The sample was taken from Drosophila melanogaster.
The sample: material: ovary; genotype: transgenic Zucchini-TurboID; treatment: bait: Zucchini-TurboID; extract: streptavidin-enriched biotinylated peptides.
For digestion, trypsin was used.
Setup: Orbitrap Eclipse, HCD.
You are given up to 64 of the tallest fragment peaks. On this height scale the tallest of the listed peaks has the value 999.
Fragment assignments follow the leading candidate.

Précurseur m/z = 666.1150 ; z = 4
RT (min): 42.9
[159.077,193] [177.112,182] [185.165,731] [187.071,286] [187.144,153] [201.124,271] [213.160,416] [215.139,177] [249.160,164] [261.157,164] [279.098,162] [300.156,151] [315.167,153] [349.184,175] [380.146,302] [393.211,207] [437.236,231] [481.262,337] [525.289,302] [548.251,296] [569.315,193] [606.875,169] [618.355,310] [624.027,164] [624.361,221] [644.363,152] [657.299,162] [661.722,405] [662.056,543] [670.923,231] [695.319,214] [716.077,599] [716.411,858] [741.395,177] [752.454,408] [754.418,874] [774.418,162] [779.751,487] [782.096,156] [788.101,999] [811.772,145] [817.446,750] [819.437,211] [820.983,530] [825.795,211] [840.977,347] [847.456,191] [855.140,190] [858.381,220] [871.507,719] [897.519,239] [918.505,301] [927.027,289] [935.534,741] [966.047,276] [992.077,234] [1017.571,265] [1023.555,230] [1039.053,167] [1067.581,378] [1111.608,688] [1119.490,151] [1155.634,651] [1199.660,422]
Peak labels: y13^2 606.875; y14^2 670.923; y15^2 752.454; y16^2 820.983; y17^2 871.507; y18^2 935.534; y18^3 624.027; y19^2 992.077; y19^3 661.722; y20^3 716.077; y21^3 754.418; y22^3 788.101; y23^3 825.795; b2 187.071; b3 300.156; y18-NH3^2 927.027; a2 159.077; internal TDY 380.146; y18^3+i 624.361; y19^3+i 662.056; y20^3+i 716.411
Ranked matches:
#1 ADLTDYIQTHYKASRIVLAAAGGVK (good)
Modified residues: none
Calculated monoisotopic mass: 2660.4286 Da
Mass error: +0.9 ppm
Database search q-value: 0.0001
Protein: Mitochondrial-processing peptidase subunit beta (UQCR-C1, Q9VFF0)
Protein positions: 207-231
Order taken from the database: A1-D2, A13-K25
Probably mixed in: NSIVVIDATPFR, 2+, precursor 666.37. Ions: b3 315.167; y7 819.437; y8 918.505; y9 1017.571